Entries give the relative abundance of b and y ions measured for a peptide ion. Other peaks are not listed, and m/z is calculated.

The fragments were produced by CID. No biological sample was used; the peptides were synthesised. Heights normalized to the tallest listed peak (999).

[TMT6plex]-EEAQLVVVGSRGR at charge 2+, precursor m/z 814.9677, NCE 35
359.2128 400 b1
475.2736 100 y4
488.2554 799 b2
532.2950 200 y5
559.2925 300 b3
571.3436 500 y11++
631.3634 200 y6
635.8649 999 y12++
687.3511 699 b4
699.4011 500 b11++
727.9119 699 b12++
730.4318 200 y7
800.4351 899 b5
829.5002 100 y8
899.5035 799 b6
942.5844 200 y9
998.5720 699 b7
1070.6429 100 y10
1097.6404 500 b8
1141.6801 500 y11
1154.6619 100 b9
1270.7227 200 y12
1397.7950 200 b11
1454.8164 200 b12

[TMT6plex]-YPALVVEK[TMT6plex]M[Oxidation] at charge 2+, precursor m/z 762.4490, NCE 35
393.2336 799 b1
490.2863 20 b2
523.3112 120 y2
561.3234 80 b3
566.3359 70 y8++
652.3537 130 y3
674.4075 190 b4
679.9260 529 b8++
751.4221 130 y4
773.4759 140 b5
850.4905 120 y5
872.5443 140 b6
963.5746 50 y6
1001.5869 200 b7
1034.6117 20 y7
1131.6646 999 y8

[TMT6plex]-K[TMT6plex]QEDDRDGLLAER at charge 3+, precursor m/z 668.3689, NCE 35
387.2112 20 y7++
422.7683 20 b3++
465.2618 380 y8++
480.2817 60 b4++
488.2827 10 y4
522.7753 999 y9++
537.7952 70 b5++
580.2888 110 y10++
587.4281 20 b1
601.3668 10 y5
615.8458 80 b6++
644.8101 10 y11++
658.3882 190 y6
673.3593 30 b7++
715.4867 20 b2
758.4120 20 b9++
773.4152 70 y7
814.9540 30 b10++
844.5293 60 b3
850.4726 30 b11++
914.9939 240 b12++
929.5163 20 y8
959.5562 430 b4
1074.5831 80 b5

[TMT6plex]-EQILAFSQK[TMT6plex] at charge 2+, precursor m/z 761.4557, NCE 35
359.2128 340 b1
376.2757 360 y1
487.2714 719 b2
504.3343 180 y2
582.3529 10 y8++
591.3663 649 y3
600.3555 759 b3
713.4395 979 b4
738.4348 769 y4
784.4766 709 b5
809.4719 929 y5
922.5559 999 y6
931.5450 450 b6
1018.5771 170 b7
1035.6400 400 y7
1146.6356 200 b8
1163.6986 470 y8

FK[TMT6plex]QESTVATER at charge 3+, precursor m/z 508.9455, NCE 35
175.1190 48 y1
253.1704 16 b2++
288.1610 32 y5++
304.1616 48 y2
317.1997 174 b3++
338.6848 32 y6++
381.7210 555 b4++
405.2092 190 y3
425.2370 285 b5++
446.7222 63 y8++
475.7609 16 b6++
476.2463 999 y4
505.3336 48 b2
525.2951 254 b7++
560.8137 159 b8++
575.3148 317 y5
611.3375 32 b9++
633.3922 79 b3
675.8588 63 b10++
676.3624 222 y6
762.4348 48 b4
763.3945 333 y7
849.4668 16 b5
892.4371 63 y8